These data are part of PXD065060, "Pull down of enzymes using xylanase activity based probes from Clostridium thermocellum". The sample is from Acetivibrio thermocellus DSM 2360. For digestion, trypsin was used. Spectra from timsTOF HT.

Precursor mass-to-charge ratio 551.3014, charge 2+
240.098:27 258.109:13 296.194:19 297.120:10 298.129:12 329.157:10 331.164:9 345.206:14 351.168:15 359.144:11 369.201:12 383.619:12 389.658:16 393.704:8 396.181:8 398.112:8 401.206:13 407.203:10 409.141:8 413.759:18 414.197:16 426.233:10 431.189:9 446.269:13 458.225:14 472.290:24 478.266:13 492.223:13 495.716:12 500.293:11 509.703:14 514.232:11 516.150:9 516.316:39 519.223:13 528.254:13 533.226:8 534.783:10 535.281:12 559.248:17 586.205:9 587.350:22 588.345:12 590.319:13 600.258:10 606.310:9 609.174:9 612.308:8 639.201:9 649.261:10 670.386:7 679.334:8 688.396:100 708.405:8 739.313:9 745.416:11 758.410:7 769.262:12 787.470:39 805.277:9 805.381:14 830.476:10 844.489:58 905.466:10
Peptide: EQGVTAELVR [very strong, 99%]
Error: +5.1 ppm
Matched intensity: 39%
Bond coverage: 5 of 9
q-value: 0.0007
Protein's organism: Acetivibrio thermocellus
Observed mass: 1100.588 Da
Residues whose order the peaks leave open: E1-Q2, E7-R10
Annotation:
- y4+, 516.316
- y5+, 587.350
- y6+, 688.396
- y7+, 787.470
- y8+, 844.489
- b2+, 258.109
- b4+, 414.197
- y6-H2O+, 670.386
- y9-NH3++, 478.266
- b2-H2O+, 240.098
- b3-H2O+, 297.120
- b4-H2O+, 396.181
- int(VTAE), 401.206